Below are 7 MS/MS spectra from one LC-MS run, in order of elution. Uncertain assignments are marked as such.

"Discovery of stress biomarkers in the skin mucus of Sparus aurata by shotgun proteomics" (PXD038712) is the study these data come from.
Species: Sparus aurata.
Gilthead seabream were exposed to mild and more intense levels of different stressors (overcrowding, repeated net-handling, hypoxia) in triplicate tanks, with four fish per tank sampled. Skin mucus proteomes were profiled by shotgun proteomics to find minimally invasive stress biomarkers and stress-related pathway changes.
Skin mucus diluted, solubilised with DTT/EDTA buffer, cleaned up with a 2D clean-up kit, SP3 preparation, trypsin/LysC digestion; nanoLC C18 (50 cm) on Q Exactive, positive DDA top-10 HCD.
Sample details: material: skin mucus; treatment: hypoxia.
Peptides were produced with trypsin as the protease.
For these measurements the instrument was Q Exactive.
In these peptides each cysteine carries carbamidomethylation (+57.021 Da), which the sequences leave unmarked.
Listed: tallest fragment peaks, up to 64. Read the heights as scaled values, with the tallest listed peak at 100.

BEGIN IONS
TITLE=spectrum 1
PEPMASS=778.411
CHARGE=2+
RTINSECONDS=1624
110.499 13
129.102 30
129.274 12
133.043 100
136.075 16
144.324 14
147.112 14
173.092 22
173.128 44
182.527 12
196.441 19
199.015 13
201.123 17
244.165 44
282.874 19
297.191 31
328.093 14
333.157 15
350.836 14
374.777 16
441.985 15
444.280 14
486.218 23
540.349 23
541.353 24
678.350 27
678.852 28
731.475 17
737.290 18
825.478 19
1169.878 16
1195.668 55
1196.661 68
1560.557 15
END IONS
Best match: TVCPSSVDVAPAKPK
Reliability: 90%
Modifications: only the fixed ones
Chemical formula: C67H114N18O22S
Calculated monoisotopic mass: 1554.8076 Da
Neutral mass: 1554.807 Da
Ions assigned: y1-H2O 129.10 | immonium C(cam) 133.04 | y1 147.11 | a2 173.13 | b2 201.12 | y2 244.17 | PAK internal 297.19 | a3 333.16 | PSSVD internal 486.22 | y5 540.35 | y13^2+ 678.35 | y13^2+ M+1 678.85 | y8 825.48 | y12 1195.67 | y12 M+1 1196.66

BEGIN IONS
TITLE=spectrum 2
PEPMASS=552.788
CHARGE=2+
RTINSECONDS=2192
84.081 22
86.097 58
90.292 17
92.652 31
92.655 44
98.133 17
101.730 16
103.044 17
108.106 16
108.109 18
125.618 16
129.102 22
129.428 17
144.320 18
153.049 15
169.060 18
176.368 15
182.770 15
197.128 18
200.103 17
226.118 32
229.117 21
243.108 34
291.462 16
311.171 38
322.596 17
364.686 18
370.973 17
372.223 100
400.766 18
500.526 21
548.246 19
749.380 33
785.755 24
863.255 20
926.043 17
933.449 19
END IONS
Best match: ANGIDVYPQK
Reliability: 90%
Modifications: none
Chemical formula: C49H77N13O16
Calculated monoisotopic mass: 1103.5611 Da
Neutral mass: 1103.561 Da
Ions assigned: immonium K-NH3 84.08 | immonium L/I 86.10 | y1-H2O 129.10 | b2-NH3 169.06 | b3 243.11 | y3 372.22 | y6 749.38

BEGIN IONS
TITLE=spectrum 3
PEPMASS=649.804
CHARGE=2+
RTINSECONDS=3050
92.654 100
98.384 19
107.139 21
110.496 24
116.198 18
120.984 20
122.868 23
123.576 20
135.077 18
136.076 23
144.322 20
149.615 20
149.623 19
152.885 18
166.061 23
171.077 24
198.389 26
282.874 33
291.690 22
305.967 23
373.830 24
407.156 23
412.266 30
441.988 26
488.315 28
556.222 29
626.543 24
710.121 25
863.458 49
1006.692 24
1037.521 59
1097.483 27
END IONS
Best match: CTSSPDYLISR
Reliability: 90%
Modifications: only the fixed ones
Chemical formula: C54H87N15O20S
Calculated monoisotopic mass: 1297.5973 Da
Neutral mass: 1297.593 Da
Ions assigned: immonium Y 136.08 | y4 488.32 | y7 863.46 | y9 1037.52

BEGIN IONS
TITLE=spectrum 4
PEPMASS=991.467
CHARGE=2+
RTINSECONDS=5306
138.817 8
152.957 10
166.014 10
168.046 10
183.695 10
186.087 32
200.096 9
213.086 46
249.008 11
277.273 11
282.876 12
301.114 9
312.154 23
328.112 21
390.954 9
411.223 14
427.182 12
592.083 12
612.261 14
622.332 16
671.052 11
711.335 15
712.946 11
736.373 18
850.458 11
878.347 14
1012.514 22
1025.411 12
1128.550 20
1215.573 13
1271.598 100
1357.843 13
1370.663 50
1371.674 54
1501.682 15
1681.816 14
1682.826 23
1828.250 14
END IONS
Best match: NADPDVVGSDYINANYVR
Reliability: 90%
Modifications: none
Chemical formula: C85H128N24O31
Calculated monoisotopic mass: 1980.9177 Da
Neutral mass: 1980.919 Da
Ions assigned: b2 186.09 | b3 301.11 | PDV internal 312.15 | DPD internal 328.11 | PDVV internal 411.22 | DPDV internal 427.18 | b6 612.26 | y5 622.33 | b7 711.34 | y6 736.37 | y8 1012.51 | y11 1271.60 | y12 1370.66 | y12 M+1 1371.67 | y15 1681.82 | y15 M+1 1682.83

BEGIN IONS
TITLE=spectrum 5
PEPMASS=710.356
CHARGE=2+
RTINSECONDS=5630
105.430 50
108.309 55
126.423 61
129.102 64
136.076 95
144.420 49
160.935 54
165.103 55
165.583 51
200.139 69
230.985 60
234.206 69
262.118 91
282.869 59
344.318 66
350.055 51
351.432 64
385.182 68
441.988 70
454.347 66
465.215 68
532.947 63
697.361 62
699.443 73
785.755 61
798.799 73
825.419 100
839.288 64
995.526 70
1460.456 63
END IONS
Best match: GFGYGLGAGALAHTQ
Reliability: 90%
Modifications: none
Chemical formula: C64H94N18O19
Calculated monoisotopic mass: 1418.6943 Da
Neutral mass: 1418.697 Da
Ions assigned: immonium Y 136.08 | b3 262.12 | y3 385.18 | y7 697.36 | y9 825.42 | y11 995.53

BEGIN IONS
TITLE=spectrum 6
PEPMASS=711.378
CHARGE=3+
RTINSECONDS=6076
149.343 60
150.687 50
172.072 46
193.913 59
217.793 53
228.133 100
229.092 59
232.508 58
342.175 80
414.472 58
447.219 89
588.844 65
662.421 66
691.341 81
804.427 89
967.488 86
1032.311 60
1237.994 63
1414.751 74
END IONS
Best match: LNNIIDEM(ox)KQILTPM(ox)AQK
Reliability: 60%
Neutral mass: 2131.112 Da
Ions assigned: b2 228.13 | b3 342.18 | y6 691.34 | y7 804.43

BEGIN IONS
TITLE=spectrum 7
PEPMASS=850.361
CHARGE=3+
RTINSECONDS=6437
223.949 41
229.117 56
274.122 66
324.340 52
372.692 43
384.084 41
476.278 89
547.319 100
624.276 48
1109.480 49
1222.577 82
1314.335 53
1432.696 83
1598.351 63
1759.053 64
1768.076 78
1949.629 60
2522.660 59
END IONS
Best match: ICPQGYTCCTSGMEDELATLSR
Reliability: 60%
Neutral mass: 2548.061 Da
Ions assigned: b2 274.12 | y4 476.28 | y5 547.32